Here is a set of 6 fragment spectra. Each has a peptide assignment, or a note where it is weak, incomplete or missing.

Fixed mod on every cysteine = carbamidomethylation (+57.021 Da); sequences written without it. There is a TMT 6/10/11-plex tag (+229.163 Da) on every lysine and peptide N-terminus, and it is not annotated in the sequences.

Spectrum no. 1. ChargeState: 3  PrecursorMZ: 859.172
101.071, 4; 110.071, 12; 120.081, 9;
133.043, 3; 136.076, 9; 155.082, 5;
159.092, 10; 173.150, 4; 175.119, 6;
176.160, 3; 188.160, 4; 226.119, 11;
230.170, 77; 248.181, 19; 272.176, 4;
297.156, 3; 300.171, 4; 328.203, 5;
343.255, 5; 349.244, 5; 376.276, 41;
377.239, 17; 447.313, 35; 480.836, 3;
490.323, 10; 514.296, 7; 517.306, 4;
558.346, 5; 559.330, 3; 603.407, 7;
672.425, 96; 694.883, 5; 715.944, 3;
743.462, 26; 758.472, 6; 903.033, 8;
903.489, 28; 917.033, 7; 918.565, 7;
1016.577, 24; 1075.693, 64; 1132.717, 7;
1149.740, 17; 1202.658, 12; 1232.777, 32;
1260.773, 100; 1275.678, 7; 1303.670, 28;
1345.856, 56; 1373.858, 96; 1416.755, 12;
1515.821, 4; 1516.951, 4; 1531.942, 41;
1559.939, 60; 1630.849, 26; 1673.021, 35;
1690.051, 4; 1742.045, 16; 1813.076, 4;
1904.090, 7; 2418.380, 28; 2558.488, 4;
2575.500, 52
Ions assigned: 376.276: y_1 | 447.313: y_2 | 672.425: y_4 | 743.462: y_5 | 903.489: y_6 | 1016.577: y_7 | 1202.658: y_8 | 377.239: b_1 | 490.323: b_2 | 603.407: b_3 | 480.836: b_4²⁺ | 1075.693: b_5 | 1132.717: b_6 | 1260.773: b_7 | 1373.858: b_8 | 1559.939: b_9 | 1673.021: b_10 | 917.033: b_11²⁺ | 1904.090: b_12 | 558.346: y_3-NH3 | 328.203: y_4-NH3²⁺ | 349.244: a_1 | 1232.777: a_7 | 1345.856: a_8 | 1531.942: a_9 | 2575.500: precursor | 226.119: int PQ | 272.176: int LW-CO | 297.156: int APQ | 300.171: int LW | 101.071: Q immonium | 120.081: F immonium | 133.043: C(cam) immonium | 159.092: W immonium | 230.170: intact tag
Candidate sequences:
1. FLLKDGQLWLCAPQAK (99%)
Neutral mass: 2574.494 Da | Order not fixed by the main ion series: P13-Q14

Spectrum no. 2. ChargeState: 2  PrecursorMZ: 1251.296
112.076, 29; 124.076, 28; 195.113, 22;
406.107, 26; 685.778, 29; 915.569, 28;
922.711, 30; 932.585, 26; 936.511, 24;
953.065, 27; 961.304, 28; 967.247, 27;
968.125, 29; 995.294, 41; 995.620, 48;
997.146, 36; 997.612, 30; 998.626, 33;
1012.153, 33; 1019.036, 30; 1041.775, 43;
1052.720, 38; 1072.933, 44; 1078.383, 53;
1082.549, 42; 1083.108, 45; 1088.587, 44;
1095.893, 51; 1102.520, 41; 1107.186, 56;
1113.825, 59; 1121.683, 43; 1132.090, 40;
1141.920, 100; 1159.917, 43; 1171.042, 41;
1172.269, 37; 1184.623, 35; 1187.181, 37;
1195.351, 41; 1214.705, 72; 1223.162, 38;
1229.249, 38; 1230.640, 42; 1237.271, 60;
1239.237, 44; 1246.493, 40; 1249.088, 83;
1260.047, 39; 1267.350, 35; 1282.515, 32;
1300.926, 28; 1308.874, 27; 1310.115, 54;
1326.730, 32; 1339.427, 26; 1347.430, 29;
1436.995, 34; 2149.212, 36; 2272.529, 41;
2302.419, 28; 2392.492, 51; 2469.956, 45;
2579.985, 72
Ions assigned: 932.585: y_5 | 1052.720: b_8 | 915.569: y_5-NH3
Candidate sequences:
1. LLILLLGSWALFFRRPK (60%)
Neutral mass: 2500.577 Da

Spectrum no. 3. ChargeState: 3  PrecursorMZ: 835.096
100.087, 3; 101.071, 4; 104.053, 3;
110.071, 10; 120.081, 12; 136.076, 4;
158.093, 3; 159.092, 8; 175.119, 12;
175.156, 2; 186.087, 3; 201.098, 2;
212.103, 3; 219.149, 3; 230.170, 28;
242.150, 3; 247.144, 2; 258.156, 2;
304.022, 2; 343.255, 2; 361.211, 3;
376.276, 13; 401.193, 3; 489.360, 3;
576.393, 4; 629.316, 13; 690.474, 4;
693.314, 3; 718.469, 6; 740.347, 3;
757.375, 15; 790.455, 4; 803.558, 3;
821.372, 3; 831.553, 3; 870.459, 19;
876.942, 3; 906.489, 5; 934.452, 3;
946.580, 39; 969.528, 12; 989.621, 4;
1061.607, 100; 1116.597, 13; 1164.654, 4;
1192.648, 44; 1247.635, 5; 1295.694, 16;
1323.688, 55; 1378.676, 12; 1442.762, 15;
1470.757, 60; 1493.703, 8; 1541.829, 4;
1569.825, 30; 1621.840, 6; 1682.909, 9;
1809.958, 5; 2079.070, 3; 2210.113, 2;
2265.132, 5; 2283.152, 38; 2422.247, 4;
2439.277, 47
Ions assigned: 175.119: y_1 | 693.314: y_5 | 821.372: y_6 | 934.452: y_7 | 361.211: b_1 | 718.469: b_2 | 831.553: b_3 | 946.580: b_4 | 1061.607: b_5 | 1192.648: b_6 | 1323.688: b_7 | 1470.757: b_8 | 1569.825: b_9 | 1682.909: b_10 | 158.093: y_1-NH3 | 258.156: y_2-CH4SO | 629.316: y_5-CH4SO | 757.375: y_6-CH4SO | 870.459: y_7-CH4SO | 969.528: y_8-CH4SO | 1116.597: y_9-CH4SO | 1247.635: y_10-CH4SO | 1378.676: y_11-CH4SO | 1493.703: y_12-CH4SO | 2079.070: y_15-CH4SO | 690.474: a_2 | 803.558: a_3 | 1164.654: a_6 | 1295.694: a_7 | 1442.762: a_8 | 1541.829: a_9 | 186.087: int QG | 219.149: int FV-CO | 242.150: int LQ | 247.144: int FV | 101.071: Q immonium | 104.053: M immonium | 120.081: F immonium | 159.092: W immonium | 230.170: intact tag
Candidate sequences:
1. MKIDDMMFVLQGQWM[Oxidation]R (98%)
Neutral mass: 2502.266 Da | Order not fixed by the main ion series: G12-M15

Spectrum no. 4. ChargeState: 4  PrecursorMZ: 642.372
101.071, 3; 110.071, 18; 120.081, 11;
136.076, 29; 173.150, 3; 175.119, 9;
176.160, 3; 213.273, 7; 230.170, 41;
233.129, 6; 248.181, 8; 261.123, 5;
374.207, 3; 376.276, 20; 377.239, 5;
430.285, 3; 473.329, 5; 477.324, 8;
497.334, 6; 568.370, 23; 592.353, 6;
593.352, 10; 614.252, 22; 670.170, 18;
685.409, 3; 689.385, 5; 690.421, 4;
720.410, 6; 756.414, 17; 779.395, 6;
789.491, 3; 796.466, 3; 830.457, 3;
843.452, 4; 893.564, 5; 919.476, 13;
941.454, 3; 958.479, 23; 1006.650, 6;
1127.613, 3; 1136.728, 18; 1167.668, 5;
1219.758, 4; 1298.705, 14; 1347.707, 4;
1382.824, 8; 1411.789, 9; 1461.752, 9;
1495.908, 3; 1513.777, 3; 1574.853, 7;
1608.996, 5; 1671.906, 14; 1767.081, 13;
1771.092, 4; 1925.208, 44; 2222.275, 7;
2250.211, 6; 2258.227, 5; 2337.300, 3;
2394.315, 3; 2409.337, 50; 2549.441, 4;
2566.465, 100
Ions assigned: 376.276: y_1 | 893.564: y_3 | 1006.650: y_4 | 1219.758: y_6 | 1382.824: y_7 | 1495.908: y_8 | 1608.996: y_9 | 2222.275: y_15 | 843.452: b_6 | 958.479: b_7 | 1347.707: b_10 | 1461.752: b_11 | 941.454: b_7-NH3 | 430.285: a_2 | 2566.465: precursor | 136.076: Y immonium | 230.170: intact tag
Candidate sequences:
1. DLGGRDDLLYNVICKK (99%)
Neutral mass: 2565.459 Da | Order not fixed by the main ion series: L2-D6, C14-K15

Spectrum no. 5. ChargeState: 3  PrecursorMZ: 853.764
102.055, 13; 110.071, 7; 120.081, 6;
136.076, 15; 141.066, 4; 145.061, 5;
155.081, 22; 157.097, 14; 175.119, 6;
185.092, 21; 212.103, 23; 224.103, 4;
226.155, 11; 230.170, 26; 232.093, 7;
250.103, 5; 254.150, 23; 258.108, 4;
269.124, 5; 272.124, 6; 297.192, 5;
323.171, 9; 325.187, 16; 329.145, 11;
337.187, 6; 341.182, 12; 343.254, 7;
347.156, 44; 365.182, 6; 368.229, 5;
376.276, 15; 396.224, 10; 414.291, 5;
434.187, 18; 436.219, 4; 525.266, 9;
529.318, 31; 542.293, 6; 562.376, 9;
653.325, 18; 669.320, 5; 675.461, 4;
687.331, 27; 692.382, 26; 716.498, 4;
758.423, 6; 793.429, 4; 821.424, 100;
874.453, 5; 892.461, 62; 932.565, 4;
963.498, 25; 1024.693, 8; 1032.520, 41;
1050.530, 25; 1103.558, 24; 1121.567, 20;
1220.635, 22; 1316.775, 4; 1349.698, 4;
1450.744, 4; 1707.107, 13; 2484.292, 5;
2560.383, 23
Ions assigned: 250.103: y_3 | 347.156: y_4 | 434.187: y_5 | 687.331: y_8 | 343.254: b_1 | 414.291: b_2 | 529.318: b_3 | 692.382: b_4 | 821.424: b_5 | 892.461: b_6 | 963.498: b_7 | 1050.530: b_8 | 1121.567: b_9 | 1220.635: b_10 | 145.061: y_2-H2O | 232.093: y_3-H2O | 329.145: y_4-H2O | 669.320: y_8-H2O | 874.453: b_6-H2O | 1032.520: b_8-H2O | 1103.558: b_9-H2O | 793.429: a_5 | 155.081: int PG | 157.097: int GV | 185.092: int SP | 254.150: int VPG | 258.108: int EQ | 272.124: int EAA | 325.187: int AVPG | 341.182: int PGVS | 396.224: int PGVAA | 525.266: int PGVAAE | 102.055: E immonium | 136.076: Y immonium | 230.170: intact tag
Candidate sequences:
1. IADYEAASAVPGVAAEQPGVSPSGS (99%)
Neutral mass: 2558.270 Da | Order not fixed by the main ion series: P11-Q17, P18-V20, S23-S25

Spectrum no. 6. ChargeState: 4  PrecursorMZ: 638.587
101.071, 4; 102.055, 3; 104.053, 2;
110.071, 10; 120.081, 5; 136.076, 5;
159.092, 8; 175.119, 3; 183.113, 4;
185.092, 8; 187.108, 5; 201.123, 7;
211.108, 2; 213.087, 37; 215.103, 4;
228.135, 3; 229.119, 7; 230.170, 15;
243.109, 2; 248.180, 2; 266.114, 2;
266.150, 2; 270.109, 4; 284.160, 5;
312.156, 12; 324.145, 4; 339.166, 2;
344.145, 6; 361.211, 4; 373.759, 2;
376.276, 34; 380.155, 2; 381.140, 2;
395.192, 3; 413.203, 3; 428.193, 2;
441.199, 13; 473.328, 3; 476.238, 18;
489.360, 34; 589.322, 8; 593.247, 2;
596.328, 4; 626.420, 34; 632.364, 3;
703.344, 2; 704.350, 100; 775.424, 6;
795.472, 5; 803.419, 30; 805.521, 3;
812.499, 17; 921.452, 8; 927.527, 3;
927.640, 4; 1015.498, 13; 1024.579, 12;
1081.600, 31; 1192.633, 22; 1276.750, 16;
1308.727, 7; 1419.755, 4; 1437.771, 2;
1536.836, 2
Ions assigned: 376.276: y_1 | 489.360: y_2 | 626.420: y_3 | 812.499: y_4 | 927.527: y_5 | 1024.579: y_6 | 1081.600: y_7 | 1308.727: y_9 | 1437.771: y_10 | 1536.836: y_11 | 361.211: b_1 | 476.238: b_2 | 589.322: b_3 | 704.350: b_4 | 803.419: b_5 | 1015.498: b_7 | 795.472: y_4-NH3 | 1192.633: y_8-NH3 | 596.328: y_8-H2O²⁺ | 1419.755: y_10-H2O | 775.424: a_5 | 185.092: int PD-CO | 187.108: int DV-CO | 201.123: int DI-CO | 213.087: int PD | 215.103: int DV | 228.135: int VQ | 229.119: int DI | 270.109: int GPD | 312.156: int DVP | 324.145: int WH | 344.145: int DID | 441.199: int PDVE | 101.071: Q immonium | 102.055: E immonium | 104.053: M immonium | 110.071: H immonium | 159.092: W immonium | 230.170: intact tag
Candidate sequences:
1. MDIDVPDVEVQGPDWHLK (99%)
Neutral mass: 2550.319 Da | Order not fixed by the main ion series: P6-D7, V10-Q11

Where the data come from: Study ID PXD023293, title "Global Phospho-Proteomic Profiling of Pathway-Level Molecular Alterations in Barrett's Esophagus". Taxon: Homo sapiens. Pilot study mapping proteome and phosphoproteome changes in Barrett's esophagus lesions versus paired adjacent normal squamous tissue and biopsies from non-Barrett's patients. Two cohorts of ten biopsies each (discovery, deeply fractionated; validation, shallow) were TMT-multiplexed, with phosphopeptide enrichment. Enzyme used for proteolysis: trypsin. Acquired on Q Exactive HF-X. Fragment m/z values are singly charged equivalents where a charge could be assigned, and as recorded otherwise.